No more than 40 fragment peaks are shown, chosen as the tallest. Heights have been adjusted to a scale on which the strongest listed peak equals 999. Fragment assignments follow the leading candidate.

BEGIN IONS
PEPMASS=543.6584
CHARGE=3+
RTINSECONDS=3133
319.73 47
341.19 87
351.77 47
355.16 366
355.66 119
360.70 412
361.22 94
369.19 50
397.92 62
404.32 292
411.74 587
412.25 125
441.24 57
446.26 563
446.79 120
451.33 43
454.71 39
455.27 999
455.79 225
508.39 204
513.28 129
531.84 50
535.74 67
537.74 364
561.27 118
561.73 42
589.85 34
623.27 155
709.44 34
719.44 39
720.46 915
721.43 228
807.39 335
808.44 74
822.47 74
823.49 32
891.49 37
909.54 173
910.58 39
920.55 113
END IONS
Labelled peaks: 451.33 y1 +K[+304.2071], 508.39 y2 +G, 623.27 y3 +D, 720.46 y4 +P, 360.70 y4++, 807.39 y5 +S, 920.55 y6 +L, 404.32 b1 +[+304.2071]-V, 319.73 b3++ +HP, 709.44 b4 +A, 355.16 b4++, 822.47 b5 +L, 411.74 b5++, 909.54 b6 +S, 455.27 b6++, 561.27 b8++ +PD, 589.85 b9++ +G, 891.49 b6-H2O, 446.26 b6-H2O++, 513.28 a2, 537.74 precursor-H2O+++, 721.43 y4 isotope, 808.44 y5 isotope, 823.49 b5 isotope, 910.58 b6 isotope
Assignment: [+304.2071]-VHPALSPDGK[+304.2071] [0.99]
PTMs: a TMTpro tag on the N-terminus and a TMTpro tag on K10
Formula: C61[13C]14H123N15[15N]4O20
Calculated monoisotopic mass: 1627.9543 Da
Mass error: -0.6 ppm
Cleavages seen: 8 of 9
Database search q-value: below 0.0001
Protein match: TolB protein (KY5_0227c, A0A291Q171)
Position in protein: 454-463
Neutral mass: 1627.953 Da

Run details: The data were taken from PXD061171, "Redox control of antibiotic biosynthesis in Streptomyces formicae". The sample originates from Streptomyces formicae. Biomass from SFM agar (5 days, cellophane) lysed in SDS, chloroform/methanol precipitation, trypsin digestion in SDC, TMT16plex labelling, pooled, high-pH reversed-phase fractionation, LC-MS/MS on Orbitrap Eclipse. Sample conditions: material: whole-cell biomass; medium: SFM agar; time: 5 days growth. The protease used was trypsin. Measured on Orbitrap Eclipse (CID). Fragment tolerance: 0.5 m/z.